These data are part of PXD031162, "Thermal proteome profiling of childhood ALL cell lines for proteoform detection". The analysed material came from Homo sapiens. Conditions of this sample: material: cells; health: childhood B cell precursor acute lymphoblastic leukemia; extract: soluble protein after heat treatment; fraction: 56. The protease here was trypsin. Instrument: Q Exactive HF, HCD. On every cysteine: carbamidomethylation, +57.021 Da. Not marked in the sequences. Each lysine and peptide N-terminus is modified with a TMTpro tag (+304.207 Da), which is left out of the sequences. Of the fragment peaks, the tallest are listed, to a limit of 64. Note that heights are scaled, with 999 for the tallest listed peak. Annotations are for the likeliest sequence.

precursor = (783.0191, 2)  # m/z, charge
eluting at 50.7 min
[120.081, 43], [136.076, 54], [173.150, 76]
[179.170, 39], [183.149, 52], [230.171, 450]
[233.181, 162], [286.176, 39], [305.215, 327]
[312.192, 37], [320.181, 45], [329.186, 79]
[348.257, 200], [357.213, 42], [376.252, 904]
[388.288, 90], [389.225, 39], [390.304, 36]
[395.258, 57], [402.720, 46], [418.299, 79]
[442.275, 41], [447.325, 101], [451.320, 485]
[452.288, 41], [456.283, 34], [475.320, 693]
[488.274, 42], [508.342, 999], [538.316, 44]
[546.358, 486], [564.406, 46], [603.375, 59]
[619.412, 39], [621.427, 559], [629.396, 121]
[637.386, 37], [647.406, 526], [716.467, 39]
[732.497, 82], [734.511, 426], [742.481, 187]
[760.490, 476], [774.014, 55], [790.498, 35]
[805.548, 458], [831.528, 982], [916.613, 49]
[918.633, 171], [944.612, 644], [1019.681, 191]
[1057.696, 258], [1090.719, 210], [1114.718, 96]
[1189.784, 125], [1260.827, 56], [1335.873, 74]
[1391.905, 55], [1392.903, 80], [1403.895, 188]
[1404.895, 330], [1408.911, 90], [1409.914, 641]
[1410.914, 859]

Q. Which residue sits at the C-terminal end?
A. K = lysine.

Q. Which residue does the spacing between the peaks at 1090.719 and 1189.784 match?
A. The match is valine (V): gap 99.065, residue mass 99.068.

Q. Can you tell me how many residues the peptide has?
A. Residues: 10.

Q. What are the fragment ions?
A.
mz,ion
286.176,int. ATL
305.215,tag ion
348.257,a1
357.213,int. ATLA
376.252,b1
447.325,a2
451.320,y1
475.320,b2
508.342,y2
546.358,b3
619.412,a4
621.427,y3
629.396,b4-18
647.406,b4
732.497,a5
734.511,y4
742.481,b5-18
760.490,b5
774.014,p-18^2+
805.548,y5
831.528,b6
916.613,a7
918.633,y6
944.612,b7
1019.681,y7
1057.696,b8
1090.719,y8
1114.718,b9
1189.784,y9

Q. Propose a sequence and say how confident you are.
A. AVATLALLGK
Assignment confidence: firm
Lower-ranked matches: none close

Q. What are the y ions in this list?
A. y1, y2, y3, y4, y5, y6, y7, y8 and y9.

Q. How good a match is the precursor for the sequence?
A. Referenced to the computed m/z of 783.0177, the error is +1.7 ppm.

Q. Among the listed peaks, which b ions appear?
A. b1, b2, b3, b4, b5, b6, b7, b8 and b9.

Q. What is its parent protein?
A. Geranylgeranyl transferase type-2 subunit beta (RABGGTB, P53611), residues 149 to 158.